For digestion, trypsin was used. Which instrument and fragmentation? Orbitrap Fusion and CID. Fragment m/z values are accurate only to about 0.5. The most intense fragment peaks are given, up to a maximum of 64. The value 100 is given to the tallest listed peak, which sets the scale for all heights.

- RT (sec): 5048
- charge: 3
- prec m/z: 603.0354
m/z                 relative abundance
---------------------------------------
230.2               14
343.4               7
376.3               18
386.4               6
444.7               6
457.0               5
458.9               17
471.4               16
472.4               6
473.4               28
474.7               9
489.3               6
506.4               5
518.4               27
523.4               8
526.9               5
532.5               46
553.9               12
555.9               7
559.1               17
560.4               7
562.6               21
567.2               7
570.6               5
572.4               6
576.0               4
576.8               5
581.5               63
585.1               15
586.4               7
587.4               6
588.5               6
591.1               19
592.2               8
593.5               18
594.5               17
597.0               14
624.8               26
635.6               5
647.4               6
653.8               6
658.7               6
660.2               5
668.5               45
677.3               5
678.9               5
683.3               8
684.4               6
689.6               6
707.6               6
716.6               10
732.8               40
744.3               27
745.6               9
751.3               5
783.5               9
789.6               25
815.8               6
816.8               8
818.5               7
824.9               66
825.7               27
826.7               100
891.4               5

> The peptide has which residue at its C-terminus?
K, that is, lysine.

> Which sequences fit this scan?
[+229.1629]-ISEK[+229.1629]FPSSPK[+229.1629]
Reliability: 99%
Alternative assignments: none close

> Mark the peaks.
y1 (376.3) | y2 (473.4) | y3 (560.4) | y4 (647.4) | y5 (744.3) | y6 (891.4) | y8++ (689.6) | y9++ (732.8) | b4++ (458.9) | b5++ (532.5) | b9++ (716.6) | b5-H2O++ (523.4) | y7++ or b7++ (624.8) | p-H2O+++ (597.0)

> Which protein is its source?
Eukaryotic translation initiation factor 2-alpha kinase 3 (EIF2AK3, Q9NZJ5), residues 403 to 412.

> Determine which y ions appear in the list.
y1, y2, y3, y4, y5, y6, y8 and y9.

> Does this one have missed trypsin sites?
1, on the C-terminal side of K4.